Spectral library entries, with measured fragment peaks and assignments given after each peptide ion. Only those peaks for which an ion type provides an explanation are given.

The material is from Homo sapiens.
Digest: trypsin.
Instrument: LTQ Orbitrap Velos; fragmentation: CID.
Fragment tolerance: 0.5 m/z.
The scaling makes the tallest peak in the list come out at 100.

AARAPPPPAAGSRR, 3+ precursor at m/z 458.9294
175.1 : 8 [y1], 322.3 : 18 [b7-H2O^2], 475.3 : 47 [y4],
503.4 : 36 [y10^2], 546.3 : 100 [y5], 547.3 : 29 [y5 isotope],
600.5 : 31 [y6-NH3 or b13^2], 617.4 : 100 [y6], 618.4 : 30 [y6 isotope],
643.3 : 30 [b7-H2O or y13-H2O^2], 714.4 : 5 [y7]
How sure: 0.85